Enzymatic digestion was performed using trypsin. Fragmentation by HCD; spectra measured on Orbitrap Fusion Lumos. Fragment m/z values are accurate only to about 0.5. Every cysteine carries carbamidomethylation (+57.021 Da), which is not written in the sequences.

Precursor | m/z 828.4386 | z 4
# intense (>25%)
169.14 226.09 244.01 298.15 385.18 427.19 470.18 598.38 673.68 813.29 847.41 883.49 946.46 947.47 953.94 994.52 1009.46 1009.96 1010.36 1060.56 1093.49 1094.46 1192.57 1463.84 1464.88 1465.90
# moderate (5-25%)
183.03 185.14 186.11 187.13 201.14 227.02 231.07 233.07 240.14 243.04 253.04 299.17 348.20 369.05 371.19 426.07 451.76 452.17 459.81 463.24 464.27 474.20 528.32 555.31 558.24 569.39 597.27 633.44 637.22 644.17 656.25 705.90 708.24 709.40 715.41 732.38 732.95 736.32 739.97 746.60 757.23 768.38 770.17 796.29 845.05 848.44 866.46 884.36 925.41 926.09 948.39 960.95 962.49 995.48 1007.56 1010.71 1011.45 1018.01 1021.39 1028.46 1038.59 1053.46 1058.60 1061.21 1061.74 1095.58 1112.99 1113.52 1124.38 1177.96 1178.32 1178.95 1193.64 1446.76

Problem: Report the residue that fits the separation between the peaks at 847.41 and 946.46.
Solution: The gap equals 99.05 and corresponds to valine (V), which has a residue mass of 99.07.

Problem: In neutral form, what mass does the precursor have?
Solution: 3309.725 Da, where the mass equals 4 times (m/z − 1.00728).

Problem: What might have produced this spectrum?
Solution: LPHDPTADVFVTPAEEKPIEIQWVKPEPK
Estimated confidence: very strong

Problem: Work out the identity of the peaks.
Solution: 244.01 is y(2), 187.13 is y(3)²⁺, 470.18 is y(4), 598.38 is y(5), 883.49 is y(7), 1463.84 is y(12), 925.41 is y(15)²⁺, 960.95 is y(16)²⁺, 1009.96 is y(17)²⁺, 1060.56 is y(18)²⁺, 348.20 is b(3), 463.24 is b(4), 732.38 is b(7), 847.41 is b(8), 946.46 is b(9), 1093.49 is b(10), 1192.57 is b(11), 226.09 is y(2)-H2O, 994.52 is y(8)-NH3, 1446.76 is y(12)-NH3, 848.44 is b(8)+i, 884.36 is y(7)+i, 947.47 is b(9)+i, 995.48 is y(8)-NH3+i, 1094.46 is b(10)+i, 1193.64 is b(11)+i, 1464.88 is y(12)+i

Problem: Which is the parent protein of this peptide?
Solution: Ribosome biogenesis protein BRX1 homolog (BRIX1, Q8TDN6), residues 298 to 326.

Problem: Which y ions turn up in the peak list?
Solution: y2, y3, y4, y5, y7, y12, y15, y16, y17 and y18.